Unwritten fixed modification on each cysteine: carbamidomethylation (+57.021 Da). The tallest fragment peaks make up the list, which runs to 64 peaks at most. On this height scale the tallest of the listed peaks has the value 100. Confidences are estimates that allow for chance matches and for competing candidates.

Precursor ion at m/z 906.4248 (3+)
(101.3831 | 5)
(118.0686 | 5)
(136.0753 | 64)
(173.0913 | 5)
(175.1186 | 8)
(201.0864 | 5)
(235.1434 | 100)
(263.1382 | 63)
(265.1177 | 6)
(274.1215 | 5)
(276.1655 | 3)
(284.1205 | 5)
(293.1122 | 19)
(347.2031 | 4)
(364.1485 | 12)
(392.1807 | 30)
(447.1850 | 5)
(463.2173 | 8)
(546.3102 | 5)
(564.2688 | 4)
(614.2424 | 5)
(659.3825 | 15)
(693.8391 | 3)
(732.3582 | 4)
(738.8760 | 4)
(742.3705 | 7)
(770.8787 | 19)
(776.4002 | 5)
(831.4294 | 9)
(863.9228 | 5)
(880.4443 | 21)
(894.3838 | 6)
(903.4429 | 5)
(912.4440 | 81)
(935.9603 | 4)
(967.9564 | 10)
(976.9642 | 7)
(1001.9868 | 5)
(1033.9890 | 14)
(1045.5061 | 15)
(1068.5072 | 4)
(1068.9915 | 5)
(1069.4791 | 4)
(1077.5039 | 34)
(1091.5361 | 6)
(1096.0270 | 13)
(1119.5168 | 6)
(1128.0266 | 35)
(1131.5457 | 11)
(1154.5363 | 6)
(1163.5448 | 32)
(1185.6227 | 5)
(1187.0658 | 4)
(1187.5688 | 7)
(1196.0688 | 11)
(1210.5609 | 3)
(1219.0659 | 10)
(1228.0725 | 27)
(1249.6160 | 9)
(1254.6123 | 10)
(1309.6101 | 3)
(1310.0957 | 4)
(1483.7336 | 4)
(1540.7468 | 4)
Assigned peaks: 235.1434: a2 | 912.4440: y17²⁺ | 136.0753: immonium Y | 263.1382: b2 | 1128.0266: y21²⁺ | 1077.5039: y20²⁺ | 1163.5448: y22²⁺ | 392.1807: b3 | 1228.0725: y23²⁺ | 880.4443: y17-CH4SO²⁺ | 770.8787: y15²⁺ | 293.1122: int(YE) | 1045.5061: y20-CH4SO²⁺ | 659.3825: y6 | 1033.9890: y19²⁺ | 1096.0270: y21-CH4SO²⁺ | 364.1485: int(YEA) | 1131.5457: y22-CH4SO²⁺ | 1196.0688: y23-CH4SO²⁺ | 967.9564: y18-H2O²⁺ | 1219.0659: y23-H2O²⁺ | 1249.6160: y12 | 831.4294: y8 | 463.2173: b4 | 175.1186: y1 | 742.3705: y14²⁺ | 976.9642: y18²⁺ | 1119.5168: y21-NH3²⁺ | 1154.5363: y22-H2O²⁺ | 265.1177: int(YE-CO) | 894.3838: b8 | 173.0913: int(AT) | 863.9228: y16²⁺ | 1001.9868: y19-CH4SO²⁺ | 1068.9915: y20-NH3²⁺ | 1185.6227: y12-CH4SO | 201.0864: int(EA) | 903.4429: y17-H2O²⁺ | 1483.7336: y14 | 1540.7468: y15 | 738.8760: y15-CH4SO²⁺ | 1068.5072: y20-H2O²⁺ | 347.2031: y3 | 564.2688: b5 | 693.8391: y13²⁺ | 1309.6101: y24²⁺ | 276.1655: y2
Proposed peptides: {"VYEATSNEPWGPHGTLM(+15.99)GDIAQATR": "99%"}
PTMs: oxidation on M17
Elemental formula: C117H177N33O40S
Theoretical neutral mass: 2716.2551 Da
Error: -0.9 ppm
Explained intensity: 90%
Neutral mass: 2716.253 Da
Order taken from the database: G14-M17, G18-D19, I20-Q22

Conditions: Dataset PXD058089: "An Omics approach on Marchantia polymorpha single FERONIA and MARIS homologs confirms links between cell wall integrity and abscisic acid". This sample is of Marchantia polymorpha origin. Conditions of this sample: run type: fraction series; material: thallus with rhizoids; pooled conditions: Tak-1, Tak-2, Mpfer-1, Mpmri-1; extract: strong cation exchange fractionation; fraction: SCX fraction 8. Protease for the digest: trypsin. The measurements used Q Exactive Plus as the mass spectrometer and HCD for fragmentation.